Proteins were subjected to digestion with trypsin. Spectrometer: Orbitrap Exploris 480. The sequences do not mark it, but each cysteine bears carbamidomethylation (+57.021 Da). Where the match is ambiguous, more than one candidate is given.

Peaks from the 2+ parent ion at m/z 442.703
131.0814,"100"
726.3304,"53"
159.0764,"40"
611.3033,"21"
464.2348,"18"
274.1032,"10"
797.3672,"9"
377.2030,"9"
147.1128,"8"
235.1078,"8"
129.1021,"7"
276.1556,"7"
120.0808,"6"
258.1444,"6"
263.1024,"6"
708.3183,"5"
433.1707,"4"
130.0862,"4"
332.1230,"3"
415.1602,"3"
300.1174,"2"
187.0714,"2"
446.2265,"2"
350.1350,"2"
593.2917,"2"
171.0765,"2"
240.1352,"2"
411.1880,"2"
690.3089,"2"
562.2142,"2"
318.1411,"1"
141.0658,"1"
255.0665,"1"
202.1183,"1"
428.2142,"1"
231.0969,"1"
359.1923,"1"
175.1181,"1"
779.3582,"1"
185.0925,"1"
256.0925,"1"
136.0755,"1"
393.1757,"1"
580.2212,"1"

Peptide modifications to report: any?
No, nothing to report.

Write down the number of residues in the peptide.
It has 8 residues.

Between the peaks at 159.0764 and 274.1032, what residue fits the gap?
Gap: 115.0268 | Match: aspartate (D) | Residue mass: 115.0269

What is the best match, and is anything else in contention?
SADFSTEK
Estimated confidence: 0.99

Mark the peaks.
  120.0808 immonium F
  129.1021 y1-H2O
  130.0862 y1-NH3
  131.0814 a2
  141.0658 b2-H2O
  147.1128 y1
  159.0764 b2
  187.0714 int AD
  231.0969 int TE
  235.1078 int FS
  256.0925 b3-H2O
  258.1444 y2-H2O
  263.1024 int DF
  274.1032 b3
  276.1556 y2
  332.1230 int DFS-H2O
  350.1350 int DFS
  359.1923 y3-H2O
  377.2030 y3
  446.2265 y4-H2O
  464.2348 y4
  593.2917 y5-H2O
  611.3033 y5
  708.3183 y6-H2O
  726.3304 y6
  779.3582 y7-H2O
  797.3672 y7

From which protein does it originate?
Alpha-2-macroglobulin (LOC127362163, A0A8P4KEH9), residues 566 to 573; the same sequence is also encoded elsewhere (other genes: 12).

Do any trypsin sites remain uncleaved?
Zero missed sites.

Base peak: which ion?
Peak at m/z 131.0814, assigned a2: the first 2 residues (SA), charge 1+, minus CO.

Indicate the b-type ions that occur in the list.
b2 and b3.